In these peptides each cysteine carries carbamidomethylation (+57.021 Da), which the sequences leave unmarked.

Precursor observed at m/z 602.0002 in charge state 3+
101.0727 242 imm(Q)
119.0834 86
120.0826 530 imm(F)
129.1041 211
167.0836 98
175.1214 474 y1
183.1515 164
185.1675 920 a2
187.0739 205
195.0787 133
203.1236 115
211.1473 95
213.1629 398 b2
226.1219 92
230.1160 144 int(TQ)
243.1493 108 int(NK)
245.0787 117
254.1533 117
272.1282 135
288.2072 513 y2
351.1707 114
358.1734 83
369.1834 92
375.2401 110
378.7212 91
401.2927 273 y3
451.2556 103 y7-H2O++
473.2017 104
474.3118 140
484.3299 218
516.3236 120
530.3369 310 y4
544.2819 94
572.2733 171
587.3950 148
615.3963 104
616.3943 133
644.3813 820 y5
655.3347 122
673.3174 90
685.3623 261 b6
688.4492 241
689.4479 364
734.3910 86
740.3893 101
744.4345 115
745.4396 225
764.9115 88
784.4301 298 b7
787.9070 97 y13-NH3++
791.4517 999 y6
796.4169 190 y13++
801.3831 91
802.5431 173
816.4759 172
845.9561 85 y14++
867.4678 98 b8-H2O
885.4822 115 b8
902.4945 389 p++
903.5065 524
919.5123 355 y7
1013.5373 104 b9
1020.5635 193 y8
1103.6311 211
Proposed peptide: LVNKDDVTQFNELLR (prob. 0.99)
Mods: none
Elemental formula: C79H130N22O26
Mass error: +14.5 ppm
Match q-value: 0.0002
Another precursor seems to contribute: VGDELTLVVTR/2 at m/z 601.35, with b3 at 272.13, y3 at 375.24, y4 at 474.31, y5 at 587.40, y6 at 688.45

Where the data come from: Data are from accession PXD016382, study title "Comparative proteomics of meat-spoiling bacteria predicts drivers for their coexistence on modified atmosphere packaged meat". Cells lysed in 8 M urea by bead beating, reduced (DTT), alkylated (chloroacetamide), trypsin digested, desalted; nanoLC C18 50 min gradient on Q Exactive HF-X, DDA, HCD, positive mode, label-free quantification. Sample details: material: bacterial cells; medium: meat simulation medium; time: exponential growth phase. The protease here was trypsin. Instrument and fragmentation method: Q Exactive HF-X, HCD.